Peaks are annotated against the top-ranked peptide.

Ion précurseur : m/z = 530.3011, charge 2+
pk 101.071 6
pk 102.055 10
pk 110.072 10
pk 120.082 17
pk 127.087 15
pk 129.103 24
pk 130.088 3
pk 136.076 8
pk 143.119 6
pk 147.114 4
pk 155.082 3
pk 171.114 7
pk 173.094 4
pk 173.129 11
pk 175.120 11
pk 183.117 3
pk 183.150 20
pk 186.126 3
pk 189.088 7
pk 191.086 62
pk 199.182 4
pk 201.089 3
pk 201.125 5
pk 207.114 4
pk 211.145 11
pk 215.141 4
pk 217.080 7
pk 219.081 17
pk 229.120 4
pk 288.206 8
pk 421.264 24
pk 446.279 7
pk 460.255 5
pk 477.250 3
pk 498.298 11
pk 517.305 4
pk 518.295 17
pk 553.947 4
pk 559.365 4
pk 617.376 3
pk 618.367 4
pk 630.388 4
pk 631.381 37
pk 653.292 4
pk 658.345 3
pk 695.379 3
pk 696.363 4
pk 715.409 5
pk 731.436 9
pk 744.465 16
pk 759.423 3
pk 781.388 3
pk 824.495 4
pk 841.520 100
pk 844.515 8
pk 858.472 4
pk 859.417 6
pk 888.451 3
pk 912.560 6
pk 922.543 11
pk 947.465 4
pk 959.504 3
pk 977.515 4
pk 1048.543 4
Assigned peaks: y1 +R at 175.120 | y2 +L at 288.206 | y4 +TE at 518.295 | y5 +L at 631.381 | y6 +I at 744.465 | y7 +P at 841.520 | y7^2+ at 421.264 | y8 +A at 912.560 | b2 +M[+15.9949]A at 219.081 | y7-NH3 at 824.495 | b2-CH4SO at 155.082 | a2 at 191.086 | p-CH4SO^2+ at 498.298 | int. PI-CO at 183.150 | int. PI at 211.145 | int. LT at 215.141 | Imm-E at 102.055
Ranked matches: {"M[+15.9949]APILTELR": "secure"}
Elemental formula: C46H82N12O14S
Calculated mass: 1058.5794 Da
Precursor mass error: +7.8 ppm
From protein: M20/DapE protein YgeY (DEACI_0290, A0A8S0W5B2)
Location: 210-218
Organism: Acididesulfobacillus acetoxydans
Neutral mass: 1058.588 Da
Another precursor seems to contribute: KFVALQVAEPDVHYAPVKEDAYR (5+), giving b4 at 446.279 | b5 at 559.365 | y5 at 653.292 | y6 at 781.388 | y8 at 977.515 | y9 at 1048.543

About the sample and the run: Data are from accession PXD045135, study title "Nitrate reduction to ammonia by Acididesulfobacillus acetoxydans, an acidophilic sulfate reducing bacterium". In terms of species, the sample is from Acididesulfobacillus acetoxydans. Cells sonicated, proteins reduced, alkylated, captured by protein aggregation capture, trypsin digested, C8 cleanup; nanoLC EASY-nLC1000 C18 50 min gradient, Orbitrap Exploris 480 DDA, MaxQuant LFQ. Sample details: strain: DSM 29876; material: cells; medium: anoxic basal medium with glycerol and yeast extract; time: mid-exponential phase; treatment: nitrate as electron acceptor (20 mM nitrate). The protease used was trypsin. Precursors were fragmented using HCD; instrument: Orbitrap Exploris 480.